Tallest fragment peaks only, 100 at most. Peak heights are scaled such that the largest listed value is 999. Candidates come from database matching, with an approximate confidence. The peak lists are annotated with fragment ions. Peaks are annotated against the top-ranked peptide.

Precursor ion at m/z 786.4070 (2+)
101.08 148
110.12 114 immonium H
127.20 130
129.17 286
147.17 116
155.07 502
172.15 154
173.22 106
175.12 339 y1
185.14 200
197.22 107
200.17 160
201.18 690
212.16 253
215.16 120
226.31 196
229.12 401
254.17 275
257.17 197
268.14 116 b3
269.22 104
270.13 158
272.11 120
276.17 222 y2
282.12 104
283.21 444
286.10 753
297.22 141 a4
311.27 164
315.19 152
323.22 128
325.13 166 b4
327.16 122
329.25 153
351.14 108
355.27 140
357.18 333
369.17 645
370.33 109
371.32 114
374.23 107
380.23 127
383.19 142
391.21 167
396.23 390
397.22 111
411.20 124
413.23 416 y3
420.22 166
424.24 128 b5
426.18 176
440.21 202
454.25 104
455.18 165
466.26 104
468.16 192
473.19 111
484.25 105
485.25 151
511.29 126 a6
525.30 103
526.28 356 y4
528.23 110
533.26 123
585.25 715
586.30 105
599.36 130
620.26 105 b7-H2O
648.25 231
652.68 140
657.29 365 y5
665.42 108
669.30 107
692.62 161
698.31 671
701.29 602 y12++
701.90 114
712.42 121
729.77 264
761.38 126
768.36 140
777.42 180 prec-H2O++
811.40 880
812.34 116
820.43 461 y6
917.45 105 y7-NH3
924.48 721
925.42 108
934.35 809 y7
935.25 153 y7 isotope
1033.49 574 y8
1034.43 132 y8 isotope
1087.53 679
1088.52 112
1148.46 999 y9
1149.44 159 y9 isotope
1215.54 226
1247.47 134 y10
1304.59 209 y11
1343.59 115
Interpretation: LGPGVDVNYMLHTR
Assignment confidence: confident, 99%
Also possible: n/a
Mods: none; Formula: C69H110N20O20S; Theoretical neutral mass: 1570.7926 Da; Mass error: +4.4 ppm; Cleavages seen: 12 of 13; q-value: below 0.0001; Order taken from the database: L1-G2

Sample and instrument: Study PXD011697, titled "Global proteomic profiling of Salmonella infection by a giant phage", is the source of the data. Taxonomy: Salmonella phage SPN3US. Protease used: trypsin. The instrument was Orbitrap Fusion Lumos. Fragment m/z values are accurate only to about 0.5.